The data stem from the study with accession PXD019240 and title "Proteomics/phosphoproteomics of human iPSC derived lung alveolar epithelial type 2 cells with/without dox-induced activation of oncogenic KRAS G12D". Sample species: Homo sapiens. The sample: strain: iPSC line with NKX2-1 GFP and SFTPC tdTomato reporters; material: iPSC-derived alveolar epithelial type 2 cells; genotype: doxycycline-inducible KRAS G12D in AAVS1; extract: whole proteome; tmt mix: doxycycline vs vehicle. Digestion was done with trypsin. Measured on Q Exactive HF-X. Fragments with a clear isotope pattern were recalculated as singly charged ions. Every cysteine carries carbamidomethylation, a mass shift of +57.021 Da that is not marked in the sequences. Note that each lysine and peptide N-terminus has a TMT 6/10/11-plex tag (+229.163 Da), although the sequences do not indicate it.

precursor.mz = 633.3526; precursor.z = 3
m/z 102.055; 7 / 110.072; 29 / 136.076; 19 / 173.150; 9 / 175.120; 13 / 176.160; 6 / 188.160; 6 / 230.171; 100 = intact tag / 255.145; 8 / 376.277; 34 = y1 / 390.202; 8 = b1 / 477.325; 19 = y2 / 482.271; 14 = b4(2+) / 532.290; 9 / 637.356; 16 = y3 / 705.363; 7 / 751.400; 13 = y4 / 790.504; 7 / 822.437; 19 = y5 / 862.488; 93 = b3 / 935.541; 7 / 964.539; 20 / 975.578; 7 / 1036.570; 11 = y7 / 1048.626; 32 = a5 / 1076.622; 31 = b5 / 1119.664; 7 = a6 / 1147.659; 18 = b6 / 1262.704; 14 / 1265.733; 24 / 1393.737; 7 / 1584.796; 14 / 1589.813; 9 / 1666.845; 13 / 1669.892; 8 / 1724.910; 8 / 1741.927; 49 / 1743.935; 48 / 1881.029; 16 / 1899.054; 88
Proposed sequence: CKDTLANCTK, very strong, 99%
Mods: only the fixed ones | Theoretical neutral mass: 1897.0370 Da | Bonds covered: 8 of 9 | Protein: Rho guanine nucleotide exchange factor 2 (ARHGEF2, Q92974) | Location: 79-88 | Order not shown by the fragments: K2-D3